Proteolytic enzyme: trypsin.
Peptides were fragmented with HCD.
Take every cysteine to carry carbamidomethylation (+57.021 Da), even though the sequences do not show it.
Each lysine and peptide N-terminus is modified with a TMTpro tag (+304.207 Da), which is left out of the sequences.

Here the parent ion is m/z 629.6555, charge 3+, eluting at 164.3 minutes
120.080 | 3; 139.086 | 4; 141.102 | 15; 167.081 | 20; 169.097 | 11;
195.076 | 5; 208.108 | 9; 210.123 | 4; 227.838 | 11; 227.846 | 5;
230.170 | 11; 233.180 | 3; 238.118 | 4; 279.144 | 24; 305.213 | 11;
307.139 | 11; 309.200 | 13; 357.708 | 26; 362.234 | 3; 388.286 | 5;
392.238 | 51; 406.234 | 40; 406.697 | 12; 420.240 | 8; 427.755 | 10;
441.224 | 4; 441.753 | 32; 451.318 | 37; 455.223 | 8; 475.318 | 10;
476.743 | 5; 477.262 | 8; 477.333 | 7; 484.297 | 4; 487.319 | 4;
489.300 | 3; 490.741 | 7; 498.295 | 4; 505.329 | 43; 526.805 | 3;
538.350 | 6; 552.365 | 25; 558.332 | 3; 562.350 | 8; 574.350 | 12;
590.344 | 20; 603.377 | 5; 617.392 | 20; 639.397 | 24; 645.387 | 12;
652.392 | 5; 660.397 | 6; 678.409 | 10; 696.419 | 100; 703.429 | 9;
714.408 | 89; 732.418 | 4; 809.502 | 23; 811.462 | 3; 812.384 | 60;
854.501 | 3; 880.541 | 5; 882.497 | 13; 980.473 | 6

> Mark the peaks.
| m/z | ion |
|---|---|
| 451.318 | y1 +K |
| 552.365 | y2 +T |
| 639.397 | y3 +S |
| 696.419 | y4 +G |
| 809.502 | y5 +L |
| 880.541 | y6 +A |
| 489.300 | y7(2+) +P |
| 505.329 | b2 +SL |
| 678.409 | y4-H2O |
| 487.319 | b2-H2O |
| 574.350 | b3-H3PO4 |
| 645.387 | b4-H3PO4 |
| 812.384 | b5-H3PO4 |
| 980.473 | b7-H3PO4 |
| 477.333 | a2 |
| 305.213 | intact tag |

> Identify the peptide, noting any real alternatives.
SLS(ph)AS(ph)PALGSTK (high)

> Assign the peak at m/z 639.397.
The ion at m/z 639.397 is y3, corresponding to the last 3 residues (STK), charge 1+.

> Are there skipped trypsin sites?
Zero.

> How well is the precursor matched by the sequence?
The calculated m/z comes out at 629.6556, for an error of -0.1 ppm.

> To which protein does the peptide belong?
NAD kinase (NADK, O95544), residues 46 to 57.